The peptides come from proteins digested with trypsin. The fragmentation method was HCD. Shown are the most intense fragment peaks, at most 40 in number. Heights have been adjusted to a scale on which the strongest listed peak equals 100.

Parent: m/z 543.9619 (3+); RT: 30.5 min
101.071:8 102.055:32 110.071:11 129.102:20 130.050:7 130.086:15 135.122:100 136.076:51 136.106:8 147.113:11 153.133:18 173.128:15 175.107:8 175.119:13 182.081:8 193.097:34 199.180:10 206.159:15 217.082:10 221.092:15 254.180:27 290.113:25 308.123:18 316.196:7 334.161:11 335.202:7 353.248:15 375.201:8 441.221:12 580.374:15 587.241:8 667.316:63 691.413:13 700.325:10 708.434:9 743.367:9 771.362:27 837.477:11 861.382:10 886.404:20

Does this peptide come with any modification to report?
Yes, modified as follows: a heavy SILAC label on K2 and a heavy SILAC label on K14.

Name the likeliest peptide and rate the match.
AK[+6.0201]EIESEEQNLVTK[+6.0201] 0.99

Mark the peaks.
- 101.071: Imm-Q
- 102.055: Imm-E
- 135.122: y1-H2O
- 136.106: y1-NH3
- 153.133: y1
- 206.159: b2
- 254.180: y2
- 335.202: b3
- 353.248: y3
- 580.374: y5
- 691.413: y6-NH3
- 708.434: y6
- 837.477: y7

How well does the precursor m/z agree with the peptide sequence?
Error in ppm: -1.3 (calculated m/z 543.9626).

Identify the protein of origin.
Delta(14)-sterol reductase LBR (Lbr, Q3U9G9), residues 187 to 200.

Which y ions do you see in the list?
y1, y2, y3, y5, y6 and y7.

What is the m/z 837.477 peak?
The ion y7 accounts for m/z 837.477: the last 7 residues (EQNLVTK), charge 1+.